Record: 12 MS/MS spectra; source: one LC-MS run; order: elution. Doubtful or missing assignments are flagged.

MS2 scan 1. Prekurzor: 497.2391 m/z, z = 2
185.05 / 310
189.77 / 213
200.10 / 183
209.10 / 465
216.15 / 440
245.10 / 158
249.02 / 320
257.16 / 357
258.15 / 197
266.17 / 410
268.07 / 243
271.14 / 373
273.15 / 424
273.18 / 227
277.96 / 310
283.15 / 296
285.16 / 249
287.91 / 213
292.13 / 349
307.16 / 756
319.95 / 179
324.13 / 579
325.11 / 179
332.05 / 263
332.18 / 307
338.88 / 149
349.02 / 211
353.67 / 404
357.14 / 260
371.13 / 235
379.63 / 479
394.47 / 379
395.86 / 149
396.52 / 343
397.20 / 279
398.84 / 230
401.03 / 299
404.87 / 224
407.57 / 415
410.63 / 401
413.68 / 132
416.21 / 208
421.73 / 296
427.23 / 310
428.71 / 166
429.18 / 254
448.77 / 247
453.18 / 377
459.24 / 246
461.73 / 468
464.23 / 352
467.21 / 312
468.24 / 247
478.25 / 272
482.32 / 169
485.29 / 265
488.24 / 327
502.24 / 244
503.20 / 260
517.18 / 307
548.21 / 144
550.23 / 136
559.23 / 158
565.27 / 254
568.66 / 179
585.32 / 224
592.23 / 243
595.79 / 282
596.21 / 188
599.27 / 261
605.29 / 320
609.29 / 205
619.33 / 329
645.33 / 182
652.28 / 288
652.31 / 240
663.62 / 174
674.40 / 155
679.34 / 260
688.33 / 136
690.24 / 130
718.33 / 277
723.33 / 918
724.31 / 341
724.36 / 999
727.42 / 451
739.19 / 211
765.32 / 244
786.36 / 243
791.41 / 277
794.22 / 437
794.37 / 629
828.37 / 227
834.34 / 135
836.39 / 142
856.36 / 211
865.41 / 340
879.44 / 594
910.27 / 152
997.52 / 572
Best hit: AGAAASAMSEK
Reliability: good, 90%
Error: +4.0 ppm
Neutral mass: 992.464 Da
What each peak is:
m/z 200.10: b3
m/z 258.15: y2-H2O
m/z 271.14: b4
m/z 461.73: y10++
m/z 565.27: y5
m/z 652.31: y6
m/z 718.33: b9
m/z 723.33: y7
m/z 794.37: y8
m/z 865.41: y9

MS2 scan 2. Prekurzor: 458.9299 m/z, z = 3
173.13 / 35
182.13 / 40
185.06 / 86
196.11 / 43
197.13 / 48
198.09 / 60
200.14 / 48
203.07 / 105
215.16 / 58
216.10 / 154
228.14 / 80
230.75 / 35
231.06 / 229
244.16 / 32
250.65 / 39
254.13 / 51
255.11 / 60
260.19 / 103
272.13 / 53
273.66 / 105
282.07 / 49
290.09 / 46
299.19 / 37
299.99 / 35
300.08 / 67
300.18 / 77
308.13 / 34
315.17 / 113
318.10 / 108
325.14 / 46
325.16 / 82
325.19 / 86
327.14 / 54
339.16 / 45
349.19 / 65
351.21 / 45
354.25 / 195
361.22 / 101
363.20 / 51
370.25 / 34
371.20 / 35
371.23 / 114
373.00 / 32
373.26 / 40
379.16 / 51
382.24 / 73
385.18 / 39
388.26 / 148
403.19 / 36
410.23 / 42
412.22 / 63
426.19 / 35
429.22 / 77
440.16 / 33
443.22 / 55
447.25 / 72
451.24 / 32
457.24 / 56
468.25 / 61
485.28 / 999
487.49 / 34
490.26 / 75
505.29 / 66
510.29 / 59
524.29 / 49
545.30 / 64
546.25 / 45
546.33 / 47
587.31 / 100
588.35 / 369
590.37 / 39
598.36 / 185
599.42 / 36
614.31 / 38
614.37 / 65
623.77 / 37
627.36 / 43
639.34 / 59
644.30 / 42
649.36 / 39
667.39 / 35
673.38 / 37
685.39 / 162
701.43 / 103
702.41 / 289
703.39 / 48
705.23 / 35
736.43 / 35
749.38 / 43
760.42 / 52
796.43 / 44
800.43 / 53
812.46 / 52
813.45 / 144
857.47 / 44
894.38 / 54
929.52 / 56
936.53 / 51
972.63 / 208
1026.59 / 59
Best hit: YGKPVQSQVQLK
Reliability: good, 90%
Error: +0.9 ppm
From protein: Ornithine transcarbamylase, mitochondrial (Otc, P00481)
Neutral mass: 1373.768 Da
What each peak is:
m/z 260.19: y2
m/z 349.19: b3
m/z 371.23: y3-NH3
m/z 388.26: y3
m/z 429.22: b4-NH3
m/z 505.29: y9-NH3++
m/z 545.30: b5
m/z 598.36: y5-NH3
m/z 673.38: b6
m/z 685.39: y6-NH3
m/z 702.41: y6
m/z 812.46: y7-H2O
m/z 813.45: y7-NH3
m/z 1026.59: y9

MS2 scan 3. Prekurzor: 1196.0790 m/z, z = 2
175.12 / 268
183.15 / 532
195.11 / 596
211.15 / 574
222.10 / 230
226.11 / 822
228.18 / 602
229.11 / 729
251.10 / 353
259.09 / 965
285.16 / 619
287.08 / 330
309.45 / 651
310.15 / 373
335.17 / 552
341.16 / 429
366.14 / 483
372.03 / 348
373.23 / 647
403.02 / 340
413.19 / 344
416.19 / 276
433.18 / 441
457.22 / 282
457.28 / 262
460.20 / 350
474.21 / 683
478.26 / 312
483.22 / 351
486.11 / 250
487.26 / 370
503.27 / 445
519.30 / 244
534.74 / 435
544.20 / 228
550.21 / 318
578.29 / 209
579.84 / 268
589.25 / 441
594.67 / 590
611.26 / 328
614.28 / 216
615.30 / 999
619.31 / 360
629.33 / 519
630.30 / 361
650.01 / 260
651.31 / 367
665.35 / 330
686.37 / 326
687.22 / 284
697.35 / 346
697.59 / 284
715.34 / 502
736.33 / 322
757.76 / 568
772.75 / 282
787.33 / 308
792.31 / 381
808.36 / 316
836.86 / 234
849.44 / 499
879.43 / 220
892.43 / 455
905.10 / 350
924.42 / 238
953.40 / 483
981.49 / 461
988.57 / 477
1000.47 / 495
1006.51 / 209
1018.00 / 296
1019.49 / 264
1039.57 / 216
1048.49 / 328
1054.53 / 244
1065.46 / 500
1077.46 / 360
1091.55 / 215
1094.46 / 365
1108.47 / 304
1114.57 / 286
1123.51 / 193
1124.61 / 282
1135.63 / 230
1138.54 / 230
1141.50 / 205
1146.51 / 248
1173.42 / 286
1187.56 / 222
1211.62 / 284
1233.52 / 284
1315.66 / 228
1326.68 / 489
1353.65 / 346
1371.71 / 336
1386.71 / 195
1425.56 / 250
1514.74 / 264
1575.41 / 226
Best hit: EEVKEVYMGNVIQGGEGQAPTR
Reliability: good, 90%
Error: -4.3 ppm
From protein: Acetyl-CoA acetyltransferase, mitochondrial (Acat1, P17764)
Neutral mass: 2390.143 Da
What each peak is:
m/z 175.12: y1
m/z 259.09: b2
m/z 373.23: y3
m/z 615.30: b5
m/z 629.33: y6
m/z 1000.47: y10
m/z 1048.49: b9-NH3
m/z 1187.56: precursor-NH3++
m/z 1326.68: y13
m/z 1514.74: y15

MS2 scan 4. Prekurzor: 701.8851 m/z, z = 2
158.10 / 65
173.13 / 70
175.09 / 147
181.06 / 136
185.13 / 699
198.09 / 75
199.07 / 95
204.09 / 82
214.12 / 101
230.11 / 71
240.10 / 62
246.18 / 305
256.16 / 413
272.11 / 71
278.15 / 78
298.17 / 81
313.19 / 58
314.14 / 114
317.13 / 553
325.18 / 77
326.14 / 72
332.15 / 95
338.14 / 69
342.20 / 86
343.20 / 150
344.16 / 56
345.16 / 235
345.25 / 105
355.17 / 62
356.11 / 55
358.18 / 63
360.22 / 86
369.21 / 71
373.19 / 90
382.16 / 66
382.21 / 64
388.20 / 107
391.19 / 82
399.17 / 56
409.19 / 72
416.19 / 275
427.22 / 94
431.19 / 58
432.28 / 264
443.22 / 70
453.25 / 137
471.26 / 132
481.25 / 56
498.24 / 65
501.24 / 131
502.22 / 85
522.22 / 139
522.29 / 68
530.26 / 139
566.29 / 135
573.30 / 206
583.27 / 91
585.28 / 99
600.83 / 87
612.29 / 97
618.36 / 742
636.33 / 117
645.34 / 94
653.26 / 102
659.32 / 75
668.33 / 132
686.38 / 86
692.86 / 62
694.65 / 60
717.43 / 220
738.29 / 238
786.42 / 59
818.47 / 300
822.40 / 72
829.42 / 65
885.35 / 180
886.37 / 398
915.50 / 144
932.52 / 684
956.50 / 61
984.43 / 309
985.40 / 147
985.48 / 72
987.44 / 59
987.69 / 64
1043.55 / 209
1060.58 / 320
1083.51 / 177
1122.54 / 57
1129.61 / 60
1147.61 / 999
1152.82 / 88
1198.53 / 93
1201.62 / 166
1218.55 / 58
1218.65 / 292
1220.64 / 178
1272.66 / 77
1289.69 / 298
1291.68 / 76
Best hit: IAASQNTVWSVVK
Reliability: firm, 99%
Error: -4.3 ppm
From protein: Mitochondrial ornithine transporter 1 (Slc25a15, A0A0G2K309)
Neutral mass: 1401.756 Da
What each peak is:
m/z 185.13: b2
m/z 230.11: int(AAS)
m/z 246.18: y2
m/z 325.18: b4-H2O
m/z 326.14: int(QNT-H2O)
m/z 343.20: b4
m/z 344.16: int(QNT)
m/z 345.25: y3
m/z 373.19: int(VWS)
m/z 431.19: int(SQNT)
m/z 432.28: y4
m/z 453.25: b5-H2O
m/z 471.26: b5
m/z 501.24: int(NTVW)
m/z 522.29: y9-NH3++
m/z 600.83: y11-H2O++
m/z 618.36: y5
m/z 636.33: y12-H2O++
m/z 645.34: y12++
m/z 668.33: b7-H2O
m/z 717.43: y6
m/z 818.47: y7
m/z 915.50: y8-NH3
m/z 932.52: y8
m/z 1043.55: y9-NH3
m/z 1060.58: y9
m/z 1129.61: y10-H2O
m/z 1147.61: y10
m/z 1201.62: y11-NH3
m/z 1218.65: y11
m/z 1272.66: y12-NH3
m/z 1289.69: y12

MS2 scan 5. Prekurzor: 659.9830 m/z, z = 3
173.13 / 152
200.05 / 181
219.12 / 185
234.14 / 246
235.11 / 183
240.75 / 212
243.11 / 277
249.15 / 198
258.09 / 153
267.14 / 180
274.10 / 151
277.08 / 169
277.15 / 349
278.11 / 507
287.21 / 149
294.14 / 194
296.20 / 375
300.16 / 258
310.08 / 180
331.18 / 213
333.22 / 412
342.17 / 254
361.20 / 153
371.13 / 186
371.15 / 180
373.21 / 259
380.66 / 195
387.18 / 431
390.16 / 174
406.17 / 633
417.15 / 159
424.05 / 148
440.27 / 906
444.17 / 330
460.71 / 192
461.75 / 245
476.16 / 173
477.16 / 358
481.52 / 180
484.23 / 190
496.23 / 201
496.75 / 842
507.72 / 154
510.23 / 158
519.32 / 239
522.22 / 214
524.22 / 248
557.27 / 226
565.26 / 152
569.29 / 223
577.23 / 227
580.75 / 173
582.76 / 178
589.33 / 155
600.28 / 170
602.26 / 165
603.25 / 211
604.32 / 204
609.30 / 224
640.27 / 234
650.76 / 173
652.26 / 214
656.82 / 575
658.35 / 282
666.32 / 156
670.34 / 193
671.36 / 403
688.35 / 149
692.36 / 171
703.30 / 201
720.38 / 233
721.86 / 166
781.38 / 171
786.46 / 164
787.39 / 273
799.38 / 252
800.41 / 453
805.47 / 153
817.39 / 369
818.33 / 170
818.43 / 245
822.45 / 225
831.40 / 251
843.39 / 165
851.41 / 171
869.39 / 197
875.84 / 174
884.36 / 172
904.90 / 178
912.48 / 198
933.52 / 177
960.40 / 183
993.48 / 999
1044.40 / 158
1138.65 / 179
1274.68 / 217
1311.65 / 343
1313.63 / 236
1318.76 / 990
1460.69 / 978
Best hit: YNQLFINNEWHDAVSK
Reliability: good, 90%
Error: -5.5 ppm
From protein: Aldehyde dehydrogenase X, mitochondrial (Aldh1b1, Q66HF8)
Neutral mass: 1976.927 Da
What each peak is:
m/z 234.14: y2
m/z 278.11: b2
m/z 333.22: y3
m/z 406.17: b3
m/z 600.28: y10++
m/z 656.82: y11++
m/z 666.32: b5

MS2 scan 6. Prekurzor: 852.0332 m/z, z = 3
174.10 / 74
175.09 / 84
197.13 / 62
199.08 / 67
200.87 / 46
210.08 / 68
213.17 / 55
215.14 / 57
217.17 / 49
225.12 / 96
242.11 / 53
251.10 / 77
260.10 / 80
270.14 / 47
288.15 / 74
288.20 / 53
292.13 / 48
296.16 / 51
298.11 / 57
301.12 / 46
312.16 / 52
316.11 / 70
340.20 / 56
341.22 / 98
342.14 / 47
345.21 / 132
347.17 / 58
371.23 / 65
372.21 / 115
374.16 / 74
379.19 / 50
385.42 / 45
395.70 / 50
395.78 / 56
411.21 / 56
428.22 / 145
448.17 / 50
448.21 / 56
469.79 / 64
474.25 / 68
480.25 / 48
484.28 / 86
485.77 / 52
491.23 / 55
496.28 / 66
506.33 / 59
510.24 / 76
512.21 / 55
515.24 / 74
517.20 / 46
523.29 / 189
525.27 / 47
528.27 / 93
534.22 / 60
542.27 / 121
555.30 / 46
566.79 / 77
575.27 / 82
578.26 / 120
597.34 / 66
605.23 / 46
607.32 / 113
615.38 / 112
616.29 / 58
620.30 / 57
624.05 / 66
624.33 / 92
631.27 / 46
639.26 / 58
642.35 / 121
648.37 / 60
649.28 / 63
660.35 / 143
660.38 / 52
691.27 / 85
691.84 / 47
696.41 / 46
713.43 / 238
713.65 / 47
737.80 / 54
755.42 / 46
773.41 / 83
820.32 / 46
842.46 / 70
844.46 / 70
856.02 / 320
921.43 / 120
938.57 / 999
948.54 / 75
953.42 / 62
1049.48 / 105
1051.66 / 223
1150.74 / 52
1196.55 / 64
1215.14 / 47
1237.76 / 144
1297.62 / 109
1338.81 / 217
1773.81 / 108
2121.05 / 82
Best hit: MAGNEFMGFSNATFQSEKETGDR
Reliability: good, 90%
Error: -4.8 ppm
Neutral mass: 2553.078 Da
What each peak is:
m/z 175.09: a2
m/z 260.10: b3
m/z 347.17: y3
m/z 448.21: y4
m/z 820.32: b8-H2O
m/z 921.43: y8
m/z 1049.48: y9
m/z 1196.55: y10
m/z 1297.62: y11
m/z 1773.81: y16

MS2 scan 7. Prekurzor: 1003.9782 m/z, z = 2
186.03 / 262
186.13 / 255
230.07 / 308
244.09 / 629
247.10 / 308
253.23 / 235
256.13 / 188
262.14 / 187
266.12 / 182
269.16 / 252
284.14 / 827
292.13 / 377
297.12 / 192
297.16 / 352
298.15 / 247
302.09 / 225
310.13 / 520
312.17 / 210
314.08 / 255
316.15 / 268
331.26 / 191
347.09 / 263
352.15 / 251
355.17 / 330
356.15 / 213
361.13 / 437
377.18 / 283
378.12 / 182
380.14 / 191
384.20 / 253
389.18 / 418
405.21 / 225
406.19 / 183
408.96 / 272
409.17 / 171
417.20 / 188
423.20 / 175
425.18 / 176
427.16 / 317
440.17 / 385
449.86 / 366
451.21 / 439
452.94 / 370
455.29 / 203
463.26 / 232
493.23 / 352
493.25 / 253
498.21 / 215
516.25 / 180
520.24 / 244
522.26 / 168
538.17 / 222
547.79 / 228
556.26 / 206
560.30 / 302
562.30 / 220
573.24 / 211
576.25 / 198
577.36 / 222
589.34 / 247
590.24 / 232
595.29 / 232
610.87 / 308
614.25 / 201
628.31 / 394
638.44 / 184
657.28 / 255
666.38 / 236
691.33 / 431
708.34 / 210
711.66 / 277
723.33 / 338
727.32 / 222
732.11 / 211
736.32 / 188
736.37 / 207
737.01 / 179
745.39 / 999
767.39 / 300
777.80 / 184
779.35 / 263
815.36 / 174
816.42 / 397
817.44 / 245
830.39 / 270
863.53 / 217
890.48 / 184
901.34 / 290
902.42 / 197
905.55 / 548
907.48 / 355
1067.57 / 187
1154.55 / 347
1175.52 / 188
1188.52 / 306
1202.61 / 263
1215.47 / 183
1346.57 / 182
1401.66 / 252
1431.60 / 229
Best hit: ISEYINVENEAPWVTDK
Reliability: good, 90%
Error: -10.7 ppm
Neutral mass: 2005.942 Da
What each peak is:
m/z 262.14: y2
m/z 493.23: b4
m/z 745.39: y6
m/z 816.42: y7
m/z 1401.66: y12

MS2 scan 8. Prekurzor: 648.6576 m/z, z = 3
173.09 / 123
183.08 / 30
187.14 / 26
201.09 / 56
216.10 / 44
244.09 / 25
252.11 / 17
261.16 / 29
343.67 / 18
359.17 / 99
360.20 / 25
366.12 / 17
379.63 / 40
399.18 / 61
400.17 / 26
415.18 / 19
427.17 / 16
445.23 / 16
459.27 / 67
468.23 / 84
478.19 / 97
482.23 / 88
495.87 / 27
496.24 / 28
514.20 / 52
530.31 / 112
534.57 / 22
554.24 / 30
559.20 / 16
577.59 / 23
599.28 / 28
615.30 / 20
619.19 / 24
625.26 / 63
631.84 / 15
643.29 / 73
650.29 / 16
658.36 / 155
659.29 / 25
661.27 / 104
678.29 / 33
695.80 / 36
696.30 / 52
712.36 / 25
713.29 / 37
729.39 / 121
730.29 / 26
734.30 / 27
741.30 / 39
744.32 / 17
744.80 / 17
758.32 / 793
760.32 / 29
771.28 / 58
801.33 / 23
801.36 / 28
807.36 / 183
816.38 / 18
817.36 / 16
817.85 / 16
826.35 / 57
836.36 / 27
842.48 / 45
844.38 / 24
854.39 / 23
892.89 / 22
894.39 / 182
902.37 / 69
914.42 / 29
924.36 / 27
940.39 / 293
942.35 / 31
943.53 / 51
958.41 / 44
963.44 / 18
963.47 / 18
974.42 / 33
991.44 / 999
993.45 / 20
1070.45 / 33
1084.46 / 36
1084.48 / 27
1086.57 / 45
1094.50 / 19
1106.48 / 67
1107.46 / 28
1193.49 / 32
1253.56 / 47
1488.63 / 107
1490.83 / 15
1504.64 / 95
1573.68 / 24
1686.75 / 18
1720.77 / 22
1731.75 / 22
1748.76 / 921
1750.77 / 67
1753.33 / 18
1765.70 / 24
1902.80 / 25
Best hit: NEEDATELVTLAQAVNAR
Reliability: good, 90%
Error: -4.4 ppm
From protein: Ubiquitin-like modifier-activating enzyme 1 (Uba1, Q5U300)
Neutral mass: 1942.951 Da
What each peak is:
m/z 216.10: a2
m/z 244.09: b2
m/z 360.20: y3
m/z 459.27: y4
m/z 530.31: y5
m/z 559.20: b5
m/z 658.36: y6
m/z 712.36: y7-NH3
m/z 729.39: y7
m/z 771.28: b7-H2O
m/z 842.48: y8
m/z 902.37: b8
m/z 943.53: y9
m/z 1084.48: b10-H2O

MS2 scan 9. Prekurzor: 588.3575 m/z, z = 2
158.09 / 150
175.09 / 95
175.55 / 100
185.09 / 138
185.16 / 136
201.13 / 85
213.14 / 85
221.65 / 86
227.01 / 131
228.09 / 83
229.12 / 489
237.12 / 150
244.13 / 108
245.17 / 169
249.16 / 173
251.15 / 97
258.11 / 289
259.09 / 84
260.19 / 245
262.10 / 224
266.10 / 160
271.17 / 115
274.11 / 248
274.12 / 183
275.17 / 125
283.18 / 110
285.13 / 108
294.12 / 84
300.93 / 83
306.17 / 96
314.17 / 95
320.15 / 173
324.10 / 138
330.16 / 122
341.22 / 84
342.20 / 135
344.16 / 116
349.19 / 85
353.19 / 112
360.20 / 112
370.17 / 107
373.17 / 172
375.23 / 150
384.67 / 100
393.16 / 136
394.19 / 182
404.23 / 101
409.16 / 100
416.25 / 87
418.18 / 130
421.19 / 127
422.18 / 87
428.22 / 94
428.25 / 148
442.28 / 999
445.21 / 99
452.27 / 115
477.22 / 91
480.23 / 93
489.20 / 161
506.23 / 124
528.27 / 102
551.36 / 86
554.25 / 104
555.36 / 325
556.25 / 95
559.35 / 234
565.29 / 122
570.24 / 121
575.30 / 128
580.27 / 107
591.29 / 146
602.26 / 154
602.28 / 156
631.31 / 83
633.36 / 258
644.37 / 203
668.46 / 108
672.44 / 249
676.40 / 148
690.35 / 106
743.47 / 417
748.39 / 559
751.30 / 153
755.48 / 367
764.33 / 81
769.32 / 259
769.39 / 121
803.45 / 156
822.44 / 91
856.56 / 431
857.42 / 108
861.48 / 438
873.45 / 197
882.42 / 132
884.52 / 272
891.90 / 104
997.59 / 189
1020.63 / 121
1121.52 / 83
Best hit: GVYLALLASLR
Reliability: good, 90%
Error: -5.9 ppm
Neutral mass: 1174.700 Da
What each peak is:
m/z 158.09: y1-NH3
m/z 271.17: y2-NH3
m/z 320.15: b3
m/z 375.23: y3
m/z 559.35: y5
m/z 672.44: y6
m/z 743.47: y7
m/z 856.56: y8

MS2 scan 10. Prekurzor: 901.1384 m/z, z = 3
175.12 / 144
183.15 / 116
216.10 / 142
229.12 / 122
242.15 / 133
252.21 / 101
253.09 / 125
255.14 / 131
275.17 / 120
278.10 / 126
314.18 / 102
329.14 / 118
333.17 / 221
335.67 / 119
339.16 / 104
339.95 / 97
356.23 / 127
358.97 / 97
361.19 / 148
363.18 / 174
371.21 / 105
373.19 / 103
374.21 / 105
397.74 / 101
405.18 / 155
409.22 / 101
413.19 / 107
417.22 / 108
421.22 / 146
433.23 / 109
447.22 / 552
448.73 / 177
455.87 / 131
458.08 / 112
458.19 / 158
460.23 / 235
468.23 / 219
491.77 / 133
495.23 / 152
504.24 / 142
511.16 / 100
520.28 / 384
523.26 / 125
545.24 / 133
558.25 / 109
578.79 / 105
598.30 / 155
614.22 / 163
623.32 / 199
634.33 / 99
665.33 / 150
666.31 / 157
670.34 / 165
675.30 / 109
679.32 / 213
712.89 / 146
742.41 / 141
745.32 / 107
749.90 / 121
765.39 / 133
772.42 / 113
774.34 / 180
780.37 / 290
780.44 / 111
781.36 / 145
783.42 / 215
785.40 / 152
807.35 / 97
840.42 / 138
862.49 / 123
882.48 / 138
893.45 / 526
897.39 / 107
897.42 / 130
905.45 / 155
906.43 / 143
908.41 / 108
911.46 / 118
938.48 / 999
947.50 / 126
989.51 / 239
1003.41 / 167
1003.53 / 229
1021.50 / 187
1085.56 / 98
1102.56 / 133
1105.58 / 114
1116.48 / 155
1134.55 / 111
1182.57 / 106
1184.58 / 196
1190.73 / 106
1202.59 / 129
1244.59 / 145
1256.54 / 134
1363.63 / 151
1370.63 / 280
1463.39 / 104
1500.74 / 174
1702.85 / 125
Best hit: DHGGSIVNIIVLLNNGFPTAAHSGAAR
Reliability: good, 90%
Error: -6.0 ppm
From protein: Peroxisomal trans-2-enoyl-CoA reductase (Pecr, Q9WVK3)
Neutral mass: 2700.393 Da
What each peak is:
m/z 175.12: y1
m/z 216.10: int(SGA)
m/z 253.09: b2
m/z 374.21: y4
m/z 421.22: y9++
m/z 447.22: b9++
m/z 598.30: y6
m/z 666.31: b7
m/z 780.37: b8
m/z 780.44: b15++
m/z 882.48: b17++
m/z 893.45: b9
m/z 938.48: y10
m/z 989.51: b10-NH3
m/z 1085.56: y11
m/z 1105.58: b11

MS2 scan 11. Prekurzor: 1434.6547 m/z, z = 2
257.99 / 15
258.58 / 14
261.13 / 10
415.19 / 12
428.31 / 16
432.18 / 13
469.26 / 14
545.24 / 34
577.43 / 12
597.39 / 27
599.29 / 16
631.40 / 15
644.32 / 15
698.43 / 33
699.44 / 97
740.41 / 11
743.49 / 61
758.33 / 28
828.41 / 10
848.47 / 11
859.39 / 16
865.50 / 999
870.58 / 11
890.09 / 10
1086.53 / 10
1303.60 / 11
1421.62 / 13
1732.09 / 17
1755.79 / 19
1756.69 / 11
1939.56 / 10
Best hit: GMWGLVNNAGISTFGEVEFTSMETYK
Reliability: tentative, 60%
Neutral mass: 2867.295 Da
What each peak is:
m/z 432.18: b4
m/z 545.24: b5
m/z 644.32: b6
m/z 758.33: y6
m/z 859.39: y7
m/z 1755.79: y15

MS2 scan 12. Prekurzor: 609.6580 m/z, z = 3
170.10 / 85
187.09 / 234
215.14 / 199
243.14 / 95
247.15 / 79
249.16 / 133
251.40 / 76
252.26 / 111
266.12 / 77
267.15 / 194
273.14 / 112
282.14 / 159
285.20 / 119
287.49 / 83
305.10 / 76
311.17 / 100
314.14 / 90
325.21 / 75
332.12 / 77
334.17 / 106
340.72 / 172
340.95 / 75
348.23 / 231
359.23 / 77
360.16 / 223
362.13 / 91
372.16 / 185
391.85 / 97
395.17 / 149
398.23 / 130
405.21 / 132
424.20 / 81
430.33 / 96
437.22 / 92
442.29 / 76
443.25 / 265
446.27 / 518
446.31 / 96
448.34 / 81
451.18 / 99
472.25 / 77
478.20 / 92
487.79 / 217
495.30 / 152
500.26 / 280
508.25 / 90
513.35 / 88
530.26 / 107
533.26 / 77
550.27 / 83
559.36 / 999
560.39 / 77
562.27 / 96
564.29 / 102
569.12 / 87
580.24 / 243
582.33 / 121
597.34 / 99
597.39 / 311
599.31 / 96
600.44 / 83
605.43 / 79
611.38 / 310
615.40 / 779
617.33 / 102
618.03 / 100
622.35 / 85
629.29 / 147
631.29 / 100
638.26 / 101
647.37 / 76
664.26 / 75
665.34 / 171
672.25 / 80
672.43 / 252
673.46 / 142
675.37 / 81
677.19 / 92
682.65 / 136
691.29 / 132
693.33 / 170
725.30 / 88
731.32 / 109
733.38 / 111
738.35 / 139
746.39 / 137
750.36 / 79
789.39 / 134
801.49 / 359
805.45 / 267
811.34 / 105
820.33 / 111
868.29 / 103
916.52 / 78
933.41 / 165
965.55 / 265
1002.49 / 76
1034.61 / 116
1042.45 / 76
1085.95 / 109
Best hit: MDIGLYLGYELLSAIR
Reliability: good, 90%
Error: -6.9 ppm
Neutral mass: 1825.952 Da
What each peak is:
m/z 360.16: b3
m/z 446.27: y4
m/z 530.26: b5
m/z 559.36: y5
m/z 672.43: y6
m/z 693.33: b6
m/z 801.49: y7

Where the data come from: The sample derives from Rattus norvegicus. The study asks how donor age affects liver graft quality during normothermic ex vivo machine perfusion. Livers from 3- and 12-month-old rats were either perfused for 6 hours at 37 °C or kept in static cold storage as reference (6 per group). Liver tissue and bile after perfusion were analysed by label-free proteomics. The sample: strain: Sprague-Dawley; material: liver tissue. Enzyme used for proteolysis: trypsin. Run on impact II.